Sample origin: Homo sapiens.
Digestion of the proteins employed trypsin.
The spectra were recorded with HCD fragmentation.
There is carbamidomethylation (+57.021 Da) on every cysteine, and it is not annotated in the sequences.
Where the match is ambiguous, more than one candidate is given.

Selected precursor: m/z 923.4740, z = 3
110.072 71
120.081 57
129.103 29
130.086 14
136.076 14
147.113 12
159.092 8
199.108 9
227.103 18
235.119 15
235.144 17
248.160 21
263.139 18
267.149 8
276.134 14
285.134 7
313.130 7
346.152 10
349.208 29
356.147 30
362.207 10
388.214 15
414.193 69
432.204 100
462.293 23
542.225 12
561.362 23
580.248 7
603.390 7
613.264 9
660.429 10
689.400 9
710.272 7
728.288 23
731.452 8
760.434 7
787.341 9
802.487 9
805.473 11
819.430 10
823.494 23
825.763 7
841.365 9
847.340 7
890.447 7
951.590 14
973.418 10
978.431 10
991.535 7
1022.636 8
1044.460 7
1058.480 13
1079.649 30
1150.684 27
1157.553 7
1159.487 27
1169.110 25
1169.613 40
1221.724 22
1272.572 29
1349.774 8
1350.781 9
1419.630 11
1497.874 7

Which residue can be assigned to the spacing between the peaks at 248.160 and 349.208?
A gap of 101.048 fits threonine (T), residue mass 101.048.

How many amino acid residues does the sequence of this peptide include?
The peptide is 24 residues long.

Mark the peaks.
147.113 y1 +K; 248.160 y2 +T; 349.208 y3 +T; 462.293 y4 +L; 561.362 y5 +V; 660.429 y6 +V; 823.494 y7 +Y; 951.590 y8 +K; 1022.636 y9 +A; 1079.649 y10 +G; 1150.684 y11 +A; 1221.724 y12 +A; 1349.774 y13 +Q; 805.473 y15++ +LF; 991.535 y18++ +WAD; 1169.110 y21++ +PEE; 432.204 b3 +FFH; 787.341 b6 +PEE; 973.418 b7 +W; 1044.460 b8 +A; 1159.487 b9 +D; 580.248 b9++; 1272.572 b10 +L; 1419.630 b11 +F; 129.103 y1-H2O; 130.086 y1-NH3; 414.193 b3-H2O; 267.149 a2; 199.108 PE-CO internal; 227.103 PE internal; 235.119 HP internal; 235.144 YV-CO internal; 263.139 YV internal; 276.134 FQ internal; 285.134 FH internal; 356.147 PEE internal; 362.207 YVV internal; 542.225 PEEW internal; 613.264 PEEWA internal; 728.288 PEEWAD internal; 110.072 imm H; 120.081 imm F; 136.076 imm Y; 159.092 imm W; 1169.613 y21++ iso1; 1350.781 y13 iso1

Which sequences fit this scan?
FFHPEEWADLFQAAGAKYVVLTTK [99%]

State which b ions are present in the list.
b3, b6, b7, b8, b9, b10 and b11.

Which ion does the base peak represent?
Identity of m/z 432.204: b3 - the first 3 residues (FFH), charge 1+.

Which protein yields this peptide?
Tissue alpha-L-fucosidase (FUCA1, P04066), residues 114 to 137.